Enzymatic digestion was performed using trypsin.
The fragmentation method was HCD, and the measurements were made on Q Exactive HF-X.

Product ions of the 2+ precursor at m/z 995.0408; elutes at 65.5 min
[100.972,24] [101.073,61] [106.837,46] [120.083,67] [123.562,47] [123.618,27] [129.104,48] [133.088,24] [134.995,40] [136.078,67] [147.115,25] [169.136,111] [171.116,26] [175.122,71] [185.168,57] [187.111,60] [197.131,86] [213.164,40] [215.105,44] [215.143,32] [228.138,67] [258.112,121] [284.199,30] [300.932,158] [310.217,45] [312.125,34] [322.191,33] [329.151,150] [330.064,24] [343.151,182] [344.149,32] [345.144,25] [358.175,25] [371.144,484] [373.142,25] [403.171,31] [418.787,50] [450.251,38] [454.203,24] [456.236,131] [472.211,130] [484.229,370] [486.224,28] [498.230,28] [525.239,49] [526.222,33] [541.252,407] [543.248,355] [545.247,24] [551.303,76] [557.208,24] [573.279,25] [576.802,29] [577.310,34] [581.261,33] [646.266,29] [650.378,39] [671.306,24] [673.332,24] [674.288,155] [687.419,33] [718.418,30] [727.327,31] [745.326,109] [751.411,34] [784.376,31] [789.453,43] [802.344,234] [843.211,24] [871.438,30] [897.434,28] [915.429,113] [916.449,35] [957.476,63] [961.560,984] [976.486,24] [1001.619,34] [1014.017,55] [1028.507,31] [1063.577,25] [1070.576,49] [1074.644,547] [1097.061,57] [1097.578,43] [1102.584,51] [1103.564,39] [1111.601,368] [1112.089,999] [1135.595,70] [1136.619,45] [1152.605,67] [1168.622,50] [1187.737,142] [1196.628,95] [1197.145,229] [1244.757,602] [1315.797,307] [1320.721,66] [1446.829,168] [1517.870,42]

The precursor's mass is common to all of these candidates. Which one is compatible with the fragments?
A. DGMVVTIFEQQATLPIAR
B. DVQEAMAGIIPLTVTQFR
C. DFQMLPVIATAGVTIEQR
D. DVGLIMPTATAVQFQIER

It is B, DVQEAMAGIIPLTVTQFR. A count of matched b and y ions gives 2 for A, 20 for B, 1 for C and 3 for D.

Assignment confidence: 98%
Marked peaks: 101.073: imm. Q, 120.083: imm. F, 171.116: GI internal, 175.122: y1, 187.111: a2, 197.131: LT-H2O internal, 215.105: b2, 215.143: LT internal, 228.138: VQ internal, 258.112: QE internal, 284.199: GII internal, 322.191: y2, 329.151: QEA internal, 403.171: EAMA internal, 450.251: y3, 454.203: b4-H2O, 472.211: b4, 525.239: b5-H2O, 526.222: b5-NH3, 543.248: b5, 551.303: y4, 650.378: y5, 674.288: b6, 727.327: b7-H2O, 745.326: b7, 751.411: y6, 802.344: b8, 897.434: b9-H2O, 915.429: b9, 961.560: y8, 1028.507: b10, 1074.644: y9, 1187.737: y10, 1244.757: y11, 1315.797: y12, 1446.829: y13, 1517.870: y14